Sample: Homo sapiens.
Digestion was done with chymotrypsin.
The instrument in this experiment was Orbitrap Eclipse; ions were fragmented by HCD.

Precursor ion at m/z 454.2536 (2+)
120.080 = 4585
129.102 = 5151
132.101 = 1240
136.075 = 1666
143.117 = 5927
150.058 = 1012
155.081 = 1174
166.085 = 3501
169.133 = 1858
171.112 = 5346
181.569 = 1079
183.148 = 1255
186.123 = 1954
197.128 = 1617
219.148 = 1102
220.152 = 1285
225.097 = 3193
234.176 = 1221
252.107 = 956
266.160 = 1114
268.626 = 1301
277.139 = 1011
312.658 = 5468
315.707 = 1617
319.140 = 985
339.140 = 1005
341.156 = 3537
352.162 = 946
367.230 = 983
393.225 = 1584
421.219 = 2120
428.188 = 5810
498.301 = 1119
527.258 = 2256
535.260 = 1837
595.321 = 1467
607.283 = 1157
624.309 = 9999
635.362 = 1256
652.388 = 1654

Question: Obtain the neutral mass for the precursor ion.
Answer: Neutral mass = 2 × (m/z − 1.00728) = 906.493 Da.

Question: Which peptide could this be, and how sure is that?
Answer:
* GLLPVSHNA	secure

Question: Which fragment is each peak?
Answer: y6 at 624.309; a2 at 143.117; y4 at 428.188; y6++ at 312.658; b2 at 171.112; y3 at 341.156; internal SH at 225.097; y5 at 527.258; internal PVSH at 421.219; internal PV-CO at 169.133; internal PVSHN at 535.260; internal PV at 197.128; y6-NH3 at 607.283; internal SHN at 339.140; internal HN at 252.107

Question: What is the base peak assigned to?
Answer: It is y6 at m/z 624.309: the last 6 residues (PVSHNA), charge 1+.

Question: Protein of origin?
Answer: Beta-adducin (ADD2, P35612), residues 242 to 250.

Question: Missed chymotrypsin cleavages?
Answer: The sequence shows 1: after L2.

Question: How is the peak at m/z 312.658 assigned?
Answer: The m/z 312.658 peak is y6++, meaning the last 6 residues (PVSHNA), charge 2+.